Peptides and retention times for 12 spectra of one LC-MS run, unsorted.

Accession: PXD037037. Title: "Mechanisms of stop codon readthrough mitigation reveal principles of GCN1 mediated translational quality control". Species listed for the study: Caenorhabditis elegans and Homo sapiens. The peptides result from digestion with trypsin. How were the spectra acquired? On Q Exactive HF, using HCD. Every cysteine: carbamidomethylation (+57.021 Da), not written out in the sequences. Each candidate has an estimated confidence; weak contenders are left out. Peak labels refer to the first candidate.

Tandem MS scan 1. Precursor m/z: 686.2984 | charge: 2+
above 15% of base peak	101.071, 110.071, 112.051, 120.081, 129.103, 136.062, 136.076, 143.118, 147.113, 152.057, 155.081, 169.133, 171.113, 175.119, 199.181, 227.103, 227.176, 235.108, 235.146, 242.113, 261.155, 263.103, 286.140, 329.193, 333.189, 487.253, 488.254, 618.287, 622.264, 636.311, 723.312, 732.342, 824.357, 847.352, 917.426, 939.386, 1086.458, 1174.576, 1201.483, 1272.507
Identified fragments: 143.12 [a2]; 824.36 [y7]; 939.39 [y8]; 171.11 [b2]; 286.14 [b3]; 175.12 [y1]; 1201.48 [y10]; 120.08 [imm. F]; 235.11 [DF-CO internal]; 723.31 [y6]; 1086.46 [y9]; 622.26 [y5]; 263.10 [DF internal]; 333.19 [y3]; 1272.51 [y11]
Ranking:
1. VADFDTTCESAR [0.99]
Eluted at 46.9 min

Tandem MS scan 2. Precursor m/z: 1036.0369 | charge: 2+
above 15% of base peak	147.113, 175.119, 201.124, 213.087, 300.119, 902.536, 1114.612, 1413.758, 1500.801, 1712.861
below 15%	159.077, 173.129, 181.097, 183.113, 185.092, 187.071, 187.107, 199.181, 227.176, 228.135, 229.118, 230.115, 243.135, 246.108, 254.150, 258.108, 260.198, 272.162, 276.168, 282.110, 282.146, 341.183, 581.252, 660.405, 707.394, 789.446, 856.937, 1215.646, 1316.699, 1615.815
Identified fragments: 1114.61 [y10]; 1413.76 [y13]; 1712.86 [y16]; 300.12 [SPD internal]; 201.12 [b2]; 175.12 [y1]; 213.09 [PD internal]; 902.54 [y8]; 1500.80 [y14]; 1215.65 [y11]; 254.15 [b3-H2O]; 1316.70 [y12]; 183.11 [b2-H2O]; 789.45 [y7]; 1615.82 [y15]; 660.41 [y6]; 856.94 [y16++]; 159.08 [SA internal]; 199.18 [LL-CO internal]; 243.14 [IE internal]; 227.18 [LL internal]; 341.18 [b4-H2O]; 707.39 [y13++]; 185.09 [SP internal]; 282.11 [SPD-H2O internal]; 246.11 [SAS internal]; 276.17 [y2]; 272.16 [b3]; 229.12 [DI internal]; 173.13 [a2]
Ranking:
1. ISASPDSPTTPDIESALLTR [0.99]
Eluted at 132.7 min

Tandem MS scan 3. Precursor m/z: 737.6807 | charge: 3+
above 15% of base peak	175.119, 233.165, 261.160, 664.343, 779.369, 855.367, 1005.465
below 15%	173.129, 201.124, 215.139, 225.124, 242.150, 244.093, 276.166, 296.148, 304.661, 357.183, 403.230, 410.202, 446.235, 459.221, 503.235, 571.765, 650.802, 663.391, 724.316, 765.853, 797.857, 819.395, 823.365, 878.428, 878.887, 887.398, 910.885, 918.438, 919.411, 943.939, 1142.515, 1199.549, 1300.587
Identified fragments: 1005.47 [y9]; 233.17 [a2]; 261.16 [b2]; 664.34 [y6]; 175.12 [y1]; 855.37 [y15++]; 779.37 [y7]; 823.37 [y15-CH4SO++]; 242.15 [LQ internal]; 765.85 [y14-CH4SO++]; 910.89 [y16-NH3++]; 797.86 [y14++]; 1199.55 [y11]; 1142.52 [y10]; 1300.59 [y12]; 244.09 [QD internal]; 503.24 [y9++]; 650.80 [y12++]; 724.32 [y13++]; 919.41 [y16++]; 446.24 [y4]; 357.18 [y3-H2O]; 887.40 [y16-CH4SO++]; 571.77 [y10++]
Ranking:
1. LFLQDFM[Oxidation]TGHPEDAFAAER [0.99]
Eluted at 136.4 min

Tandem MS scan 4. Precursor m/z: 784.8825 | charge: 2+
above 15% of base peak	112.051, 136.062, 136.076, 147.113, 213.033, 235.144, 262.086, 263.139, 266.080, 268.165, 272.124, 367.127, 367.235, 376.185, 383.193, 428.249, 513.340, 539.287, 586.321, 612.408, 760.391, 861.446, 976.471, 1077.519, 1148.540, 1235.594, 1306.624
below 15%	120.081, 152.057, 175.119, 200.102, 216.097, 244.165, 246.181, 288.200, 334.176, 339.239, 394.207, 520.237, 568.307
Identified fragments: 235.14 [a2]; 136.08 [imm. Y]; 263.14 [b2]; 1077.52 [y10]; 1235.59 [y12]; 1306.62 [y13]; 861.45 [y8]; 976.47 [y9]; 760.39 [y7]; 1148.54 [y11]; 288.20 [y2]; 175.12 [y1]; 334.18 [b3]
Ranking:
1. VYASATDTGANTEIR [0.99]
Eluted at 52.6 min

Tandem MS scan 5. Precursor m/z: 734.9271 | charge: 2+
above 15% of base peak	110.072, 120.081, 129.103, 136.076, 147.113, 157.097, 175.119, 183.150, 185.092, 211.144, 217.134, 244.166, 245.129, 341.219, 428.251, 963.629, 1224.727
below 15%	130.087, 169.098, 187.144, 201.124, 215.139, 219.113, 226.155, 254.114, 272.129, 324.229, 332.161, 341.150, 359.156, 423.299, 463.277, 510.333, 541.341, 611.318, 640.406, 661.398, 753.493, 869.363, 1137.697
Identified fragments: 341.22 [y3]; 120.08 [imm. F]; 244.17 [y2]; 428.25 [y4]; 217.13 [a2]; 185.09 [PS internal]; 245.13 [b2]; 963.63 [y9]; 211.14 [PL internal]; 147.11 [y1]; 157.10 [PS-CO internal]; 129.10 [y1-H2O]; 1224.73 [y12]; 183.15 [PL-CO internal]; 640.41 [y6]; 324.23 [PLI internal]; 423.30 [PLIV internal]; 201.12 [IS internal]; 1137.70 [y11]; 332.16 [b3]; 130.09 [y1-NH3]; 226.16 [y2-H2O]; 661.40 [y13++]; 753.49 [y7]; 541.34 [y5]; 359.16 [PSSS internal]
Ranking:
1. FPSSSPLIVISPPK [0.99]
Eluted at 139.5 min

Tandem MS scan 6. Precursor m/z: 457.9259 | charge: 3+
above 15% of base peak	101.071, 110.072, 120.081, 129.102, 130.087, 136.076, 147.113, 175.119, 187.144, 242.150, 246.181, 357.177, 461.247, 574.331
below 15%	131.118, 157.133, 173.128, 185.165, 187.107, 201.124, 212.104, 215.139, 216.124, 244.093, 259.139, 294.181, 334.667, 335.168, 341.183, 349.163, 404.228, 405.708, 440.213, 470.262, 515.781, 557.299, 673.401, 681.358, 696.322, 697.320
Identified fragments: 574.33 [y5]; 461.25 [y4]; 357.18 [b3]; 242.15 [b2]; 175.12 [y1]; 101.07 [imm. Q]; 470.26 [b4]; 201.12 [TV internal]; 244.09 [QD internal]; 673.40 [y6]; 259.14 [y2-NH3]; 173.13 [TV-CO internal]; 681.36 [b6-H2O]; 404.23 [y3]; 557.30 [y5-NH3]
Ranking:
1. IQDLQTVLGQTR [0.99]
Eluted at 101.4 min

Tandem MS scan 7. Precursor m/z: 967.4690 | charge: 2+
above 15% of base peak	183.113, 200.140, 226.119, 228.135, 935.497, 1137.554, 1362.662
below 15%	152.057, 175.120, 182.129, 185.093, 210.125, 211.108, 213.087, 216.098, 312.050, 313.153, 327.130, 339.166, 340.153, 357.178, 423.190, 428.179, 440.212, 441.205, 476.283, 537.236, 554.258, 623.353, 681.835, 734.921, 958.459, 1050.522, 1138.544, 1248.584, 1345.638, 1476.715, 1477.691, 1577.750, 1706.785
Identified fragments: 935.50 [y8]; 1362.66 [y12]; 200.14 [a2]; 1137.55 [y10]; 226.12 [PQ internal]; 228.14 [b2]; 357.18 [b3]; 211.11 [b2-NH3]; 175.12 [y1]; 428.18 [PQSD internal]; 1476.72 [y13]; 1050.52 [y9]; 339.17 [b3-H2O]; 213.09 [DP internal]; 681.84 [y12++]; 340.15 [b3-NH3]; 1577.75 [y14]; 554.26 [b5-H2O]; 623.35 [y5]; 216.10 [TN internal]; 958.46 [parent-H2O++]; 476.28 [y4]; 210.13 [b2-H2O]; 440.21 [b4-H2O]; 313.15 [TNP internal]; 1345.64 [y12-NH3]; 1248.58 [y11-NH3]; 185.09 [PS internal]
Ranking:
1. QVETNPQSDPSQFTTVR [0.99]
Eluted at 74.4 min

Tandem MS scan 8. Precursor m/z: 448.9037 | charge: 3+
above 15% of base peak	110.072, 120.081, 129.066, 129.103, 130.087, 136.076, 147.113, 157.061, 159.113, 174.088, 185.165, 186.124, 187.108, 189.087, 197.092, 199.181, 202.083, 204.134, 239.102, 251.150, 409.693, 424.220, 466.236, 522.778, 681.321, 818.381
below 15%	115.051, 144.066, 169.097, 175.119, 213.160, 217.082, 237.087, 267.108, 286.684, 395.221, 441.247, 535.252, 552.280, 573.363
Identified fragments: 409.69 [y7++]; 110.07 [imm. H]; 129.10 [y1-H2O]; 136.08 [imm. Y]; 466.24 [y8++]; 204.13 [y2]; 147.11 [y1]; 681.32 [y6]; 174.09 [a2]; 818.38 [y7]; 522.78 [y9++]; 130.09 [y1-NH3]; 186.12 [y2-H2O]; 187.11 [y2-NH3]; 251.15 [LH internal]; 424.22 [y4]; 202.08 [b2]; 185.17 [VL-CO internal]; 535.25 [y5-NH3]; 213.16 [VL internal]; 552.28 [y5]; 267.11 [HE internal]
Ranking:
1. NSVLLHEQGYGK [0.99]
Eluted at 43.8 min

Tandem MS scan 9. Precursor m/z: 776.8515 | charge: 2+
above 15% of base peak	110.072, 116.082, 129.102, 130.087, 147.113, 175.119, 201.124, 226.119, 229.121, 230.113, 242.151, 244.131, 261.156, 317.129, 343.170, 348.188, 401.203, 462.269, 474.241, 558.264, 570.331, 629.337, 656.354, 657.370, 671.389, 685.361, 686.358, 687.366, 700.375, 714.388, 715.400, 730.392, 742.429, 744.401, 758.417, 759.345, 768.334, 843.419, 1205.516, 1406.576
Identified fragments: 129.10 [y1-H2O]; 147.11 [y1]; 1205.52 [b10]; 130.09 [y1-NH3]; 201.12 [a2]; 348.19 [y3]; 261.16 [y2]; 768.33 [parent-NH3++]; 229.12 [b2]; 714.39 [b6]; 244.13 [y2-NH3]; 1406.58 [b12]; 843.42 [b7]
Ranking:
1. VETDRLECSDSNK [0.99]
Eluted at 24.0 min

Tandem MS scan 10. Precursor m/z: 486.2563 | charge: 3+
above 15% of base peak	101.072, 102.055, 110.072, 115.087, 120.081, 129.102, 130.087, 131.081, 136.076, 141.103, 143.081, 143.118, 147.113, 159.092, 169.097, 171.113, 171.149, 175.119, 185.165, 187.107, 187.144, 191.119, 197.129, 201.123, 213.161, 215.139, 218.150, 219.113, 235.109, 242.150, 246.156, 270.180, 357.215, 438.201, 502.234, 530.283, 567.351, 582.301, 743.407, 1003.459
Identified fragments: 110.07 [imm. H]; 120.08 [imm. F]; 175.12 [y1]; 102.06 [imm. E]; 242.15 [b3]; 502.23 [y9++]; 143.08 [b2]; 246.16 [y2]; 530.28 [y4]; 115.09 [a2]; 270.18 [AVV internal]; 1003.46 [y9]; 438.20 [y7++]
Ranking:
1. AAVVLGATEDHFAR [0.99]
Eluted at 75.3 min

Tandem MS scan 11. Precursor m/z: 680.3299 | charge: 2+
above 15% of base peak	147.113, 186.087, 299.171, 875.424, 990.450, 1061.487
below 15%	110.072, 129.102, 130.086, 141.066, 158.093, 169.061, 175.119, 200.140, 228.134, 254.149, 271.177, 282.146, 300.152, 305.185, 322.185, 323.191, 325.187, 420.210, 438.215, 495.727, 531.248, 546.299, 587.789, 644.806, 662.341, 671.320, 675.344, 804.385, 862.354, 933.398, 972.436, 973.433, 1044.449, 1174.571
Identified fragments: 186.09 [b2]; 990.45 [y8]; 1061.49 [y9]; 299.17 [b3]; 875.42 [y7]; 147.11 [y1]; 169.06 [b2-NH3]; 531.25 [y9++]; 129.10 [y1-H2O]; 587.79 [y10++]; 675.34 [y5]; 1174.57 [y10]; 804.39 [y6]; 158.09 [a2]; 200.14 [NL-CO internal]; 130.09 [y1-NH3]; 644.81 [y11++]; 495.73 [y8++]; 438.22 [y7++]; 973.43 [y8-H2O 13C]; 546.30 [y4]; 271.18 [a3]; 972.44 [y8-H2O]; 228.13 [NL internal]; 671.32 [parent-H2O++]; 282.15 [b3-NH3]
Ranking:
1. ANLADAEERNEK [0.99]
Eluted at 21.4 min

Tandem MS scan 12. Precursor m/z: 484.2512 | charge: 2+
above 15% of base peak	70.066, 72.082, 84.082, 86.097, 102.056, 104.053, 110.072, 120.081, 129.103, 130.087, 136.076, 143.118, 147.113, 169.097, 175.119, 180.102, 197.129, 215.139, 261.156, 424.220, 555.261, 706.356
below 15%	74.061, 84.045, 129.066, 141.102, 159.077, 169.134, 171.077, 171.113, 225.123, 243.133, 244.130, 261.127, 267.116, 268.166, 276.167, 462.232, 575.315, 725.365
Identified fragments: 86.10 [imm. L/I]; 215.14 [a2]; 72.08 [imm. V]; 129.10 [y1-H2O]; 261.16 [y2]; 555.26 [y4]; 147.11 [y1]; 136.08 [imm. Y]; 143.12 [AV-CO internal]; 424.22 [y3]; 102.06 [a1]; 104.05 [imm. M]; 84.08 [imm. K-NH3]; 130.09 [y1-NH3]; 84.05 [imm. E-H2O]; 171.11 [AV internal]; 725.37 [y6]; 244.13 [y2-NH3]; 225.12 [b2-H2O]; 243.13 [b2]
Ranking:
1. ELAVMYNK [0.99]
Eluted at 59.2 min